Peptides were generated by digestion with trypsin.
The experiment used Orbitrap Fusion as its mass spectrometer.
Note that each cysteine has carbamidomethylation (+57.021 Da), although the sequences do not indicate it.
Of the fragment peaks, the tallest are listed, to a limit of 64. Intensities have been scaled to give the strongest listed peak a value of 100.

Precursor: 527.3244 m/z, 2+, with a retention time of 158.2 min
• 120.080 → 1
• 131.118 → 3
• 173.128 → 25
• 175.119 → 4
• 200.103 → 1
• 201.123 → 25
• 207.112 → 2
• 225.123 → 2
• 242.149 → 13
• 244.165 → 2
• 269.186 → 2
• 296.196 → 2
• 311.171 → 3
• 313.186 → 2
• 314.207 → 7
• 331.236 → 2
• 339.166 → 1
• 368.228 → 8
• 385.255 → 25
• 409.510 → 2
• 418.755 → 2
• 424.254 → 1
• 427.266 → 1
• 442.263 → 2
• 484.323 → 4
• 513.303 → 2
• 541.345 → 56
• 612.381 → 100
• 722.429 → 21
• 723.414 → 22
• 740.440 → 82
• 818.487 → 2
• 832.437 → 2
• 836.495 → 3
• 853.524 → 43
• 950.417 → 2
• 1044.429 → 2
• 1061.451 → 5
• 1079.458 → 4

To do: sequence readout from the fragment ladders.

Since the precursor at m/z 527.3244 has charge 2+, its neutral mass is 1052.634 Da.

y series | from C-terminus | start H2O + H+ (19.018):
y1 175.119: +156.101 = R
y3 385.255: +210.136 = perhaps L/I + P (order unknown)
y4 484.323: +99.068 = V
y5 541.345: +57.022 = G
y6 612.381: +71.036 = A
y7 740.440: +128.059 = Q
y8 853.524: +113.084 = L/I
Subtracting the last y ion from MH+: 200.12 = perhaps L/I + S, or T + V (order unknown)

b ladder, starting at 1.007 for a proton, read from the N-terminus:
b2 201.123: +200.116 = perhaps L/I + S, or T + V (order unknown)
b3 314.207: +113.084 = L/I
b4 442.263: +128.056 = Q
b5 513.303: +71.040 = A

Combined: {200.116}LQAGV{210.136}R. These steps give only the mass of each gap. L = Leu or Ile.

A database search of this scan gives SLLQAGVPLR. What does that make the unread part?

SL weighs 200.116, for the gap of 200.116.
PL weighs 210.137, for the gap of 210.136.
Total: 1052.634 Da calculated, 1052.634 Da from the precursor.

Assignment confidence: 99%
Labelled peaks: [(173.128, "a2"), (175.119, "y1"), (200.103, "int. QA"), (201.123, "b2"), (242.149, "int. LQ"), (296.196, "b3-H2O"), (313.186, "int. LQA"), (314.207, "b3"), (368.228, "y3-NH3"), (385.255, "y3"), (418.755, "y8-NH3^2+"), (424.254, "b4-H2O"), (427.266, "y8^2+"), (442.263, "b4"), (484.323, "y4"), (513.303, "b5"), (541.345, "y5"), (612.381, "y6"), (723.414, "y7-NH3"), (740.440, "y7"), (836.495, "y8-NH3"), (853.524, "y8")]